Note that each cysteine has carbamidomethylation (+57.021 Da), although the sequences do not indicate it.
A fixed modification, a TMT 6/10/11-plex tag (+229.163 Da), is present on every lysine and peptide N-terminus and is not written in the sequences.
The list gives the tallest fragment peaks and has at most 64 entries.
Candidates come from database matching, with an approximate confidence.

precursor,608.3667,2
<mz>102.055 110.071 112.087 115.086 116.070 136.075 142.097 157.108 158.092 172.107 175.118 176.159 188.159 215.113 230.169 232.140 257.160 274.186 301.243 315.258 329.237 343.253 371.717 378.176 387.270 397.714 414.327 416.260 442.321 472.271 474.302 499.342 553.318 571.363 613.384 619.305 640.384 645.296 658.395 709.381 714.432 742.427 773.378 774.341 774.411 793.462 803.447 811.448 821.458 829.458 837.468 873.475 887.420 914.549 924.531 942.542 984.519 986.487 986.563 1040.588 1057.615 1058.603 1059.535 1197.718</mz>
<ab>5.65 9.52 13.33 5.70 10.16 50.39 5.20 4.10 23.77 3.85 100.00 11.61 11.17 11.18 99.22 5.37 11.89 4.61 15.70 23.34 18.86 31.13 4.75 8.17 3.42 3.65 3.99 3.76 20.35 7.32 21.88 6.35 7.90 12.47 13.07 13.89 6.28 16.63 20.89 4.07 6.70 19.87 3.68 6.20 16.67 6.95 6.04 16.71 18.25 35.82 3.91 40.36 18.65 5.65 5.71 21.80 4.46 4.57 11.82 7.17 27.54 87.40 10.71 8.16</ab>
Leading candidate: IVGNESLVR
Confidence: 0.99
Alternatives: -
Modifications: only the fixed ones | Precursor error: +0.2 ppm | Matched intensity: 53% | Bond coverage: 8 of 8 | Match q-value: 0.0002 | Taxon: Nematostella vectensis | Stretches of unproven order: none
Interpreted peaks:
immonium E 102.055
immonium R-NH3 112.087
y1-H2O 157.108
y1-NH3 158.092
y1 175.118
cleaved tag 230.169
y2-NH3 257.160
y2 274.186
a1 315.258
b1 343.253
y3 387.270
a2 414.327
b2 442.321
y4 474.302
b3 499.342
b4 613.384
a5 714.432
b5 742.427
y7 774.411
b6-H2O 811.448
b6 829.458
y8 873.475
a7 914.549
b7-H2O 924.531
b7 942.542

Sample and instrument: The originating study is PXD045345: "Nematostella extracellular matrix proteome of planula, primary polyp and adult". Sample from Nematostella vectensis. Recorded for this sample: material: decellularized mesoglea (extracellular matrix). Proteolysis: trypsin. The instrument in this experiment was Q Exactive.